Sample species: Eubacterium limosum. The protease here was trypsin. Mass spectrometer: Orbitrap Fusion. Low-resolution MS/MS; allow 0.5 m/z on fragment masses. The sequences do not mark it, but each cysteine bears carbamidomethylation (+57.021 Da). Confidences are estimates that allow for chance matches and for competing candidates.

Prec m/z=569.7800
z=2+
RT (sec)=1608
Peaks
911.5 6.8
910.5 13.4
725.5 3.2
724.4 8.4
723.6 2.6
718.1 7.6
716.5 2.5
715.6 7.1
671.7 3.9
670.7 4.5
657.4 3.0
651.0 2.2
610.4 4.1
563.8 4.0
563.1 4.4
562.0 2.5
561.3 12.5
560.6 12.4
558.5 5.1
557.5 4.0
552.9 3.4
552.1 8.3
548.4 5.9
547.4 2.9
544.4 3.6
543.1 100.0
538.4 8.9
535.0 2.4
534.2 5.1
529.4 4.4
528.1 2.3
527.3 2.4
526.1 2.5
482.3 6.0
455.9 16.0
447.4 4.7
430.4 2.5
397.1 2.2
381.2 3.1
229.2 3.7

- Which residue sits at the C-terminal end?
  Residue: lysine (K).

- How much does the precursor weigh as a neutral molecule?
  That works out to 1137.545 Da: (m/z − 1.00728) × 2.

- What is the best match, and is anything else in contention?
  LDWNQTSFK (99%)

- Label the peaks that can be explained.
  229.2 b_2
381.2 y_3
397.1 b_3-H2O
455.9 y_7++
482.3 y_4
529.4 b_4
560.6 prec-H2O++
610.4 y_5
657.4 b_5
724.4 y_6
725.5 y_6 iso1
910.5 y_7
911.5 y_7 iso1

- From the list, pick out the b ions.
  b2, b4 and b5.

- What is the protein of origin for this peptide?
  Methionyl-tRNA formyltransferase (fmt, A0ABT5ULJ6), residues 214 to 222.